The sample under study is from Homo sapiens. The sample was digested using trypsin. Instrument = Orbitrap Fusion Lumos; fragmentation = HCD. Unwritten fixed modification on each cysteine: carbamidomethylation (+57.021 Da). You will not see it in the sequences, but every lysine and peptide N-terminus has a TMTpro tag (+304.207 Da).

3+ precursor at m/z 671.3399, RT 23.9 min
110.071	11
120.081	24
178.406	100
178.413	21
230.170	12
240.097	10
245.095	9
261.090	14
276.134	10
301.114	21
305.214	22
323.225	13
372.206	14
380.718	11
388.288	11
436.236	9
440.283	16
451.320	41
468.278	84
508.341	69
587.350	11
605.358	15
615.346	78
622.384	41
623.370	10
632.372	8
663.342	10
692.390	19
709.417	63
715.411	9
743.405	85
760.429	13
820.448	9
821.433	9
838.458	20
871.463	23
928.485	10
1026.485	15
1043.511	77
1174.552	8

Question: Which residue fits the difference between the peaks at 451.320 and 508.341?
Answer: Peak-to-peak difference 57.021; matches glycine (G), residue mass 57.021.

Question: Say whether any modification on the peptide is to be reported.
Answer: Nope.

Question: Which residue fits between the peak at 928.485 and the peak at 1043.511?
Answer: The distance between the peaks is 115.026, which fits the residue mass of aspartate (D), 115.027.

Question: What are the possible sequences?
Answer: YFQQGDMESNGK, 0.99

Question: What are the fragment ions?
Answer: y1 451.320 | y2 508.341 | y3 622.384 | y4 709.417 | y5 838.458 | b1 468.278 | b2 615.346 | b3 743.405 | b4 871.463 | b5 928.485 | b6 1043.511 | b7 1174.552 | y3-NH3 605.358 | y4-NH3 692.390 | y5-H2O 820.448 | y5-NH3 821.433 | b6-NH3 1026.485 | a1 440.283 | a2 587.350 | a3 715.411 | int. ME 261.090 | int. FQ 276.134 | int. QGD 301.114 | immonium F 120.081 | intact tag 305.214